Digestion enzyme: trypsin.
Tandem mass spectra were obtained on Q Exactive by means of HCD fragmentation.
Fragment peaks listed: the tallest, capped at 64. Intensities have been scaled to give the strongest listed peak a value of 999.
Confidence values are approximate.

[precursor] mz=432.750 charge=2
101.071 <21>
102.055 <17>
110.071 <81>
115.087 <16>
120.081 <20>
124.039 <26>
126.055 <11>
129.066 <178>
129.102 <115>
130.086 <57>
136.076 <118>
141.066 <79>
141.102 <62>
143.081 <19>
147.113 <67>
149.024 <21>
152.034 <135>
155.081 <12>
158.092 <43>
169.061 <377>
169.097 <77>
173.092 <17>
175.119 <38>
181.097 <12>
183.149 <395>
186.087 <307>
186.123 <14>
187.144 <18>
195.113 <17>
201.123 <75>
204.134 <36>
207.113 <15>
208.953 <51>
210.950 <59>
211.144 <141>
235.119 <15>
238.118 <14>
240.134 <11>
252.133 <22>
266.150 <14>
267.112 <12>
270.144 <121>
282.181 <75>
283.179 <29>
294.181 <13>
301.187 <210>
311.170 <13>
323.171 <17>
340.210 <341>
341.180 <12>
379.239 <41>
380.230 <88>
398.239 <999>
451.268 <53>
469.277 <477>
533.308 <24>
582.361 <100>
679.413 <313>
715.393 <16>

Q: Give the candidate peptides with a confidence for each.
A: GQPIAPPGK
Posterior probability: 99%

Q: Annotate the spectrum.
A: 398.24: y(4) | 469.28: y(5) | 183.15: int(PI-CO) | 169.06: b(2)-NH3 | 340.21: y(7)²⁺ | 679.41: y(7) | 186.09: b(2) | 301.19: y(3) | 211.14: int(PI) | 129.10: y(1)-H2O | 582.36: y(6) | 380.23: y(4)-H2O | 169.10: int(AP) | 282.18: int(PIA) | 147.11: y(1) | 141.10: int(AP-CO) | 130.09: y(1)-NH3 | 158.09: a(2) | 204.13: y(2) | 283.18: y(3)-H2O | 533.31: int(PIAPPG) | 252.13: int(PPG) | 101.07: imm(Q) | 195.11: int(PP) | 323.17: int(APPG) | 266.15: int(APP) | 186.12: y(2)-H2O | 155.08: int(PG)

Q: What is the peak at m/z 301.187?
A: mz=301.187; ion=y(3); description=the last 3 residues (PGK), charge 1+

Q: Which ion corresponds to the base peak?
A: The peak at m/z 398.239 is the ion y(4), which here means the last 4 residues (PPGK), charge 1+.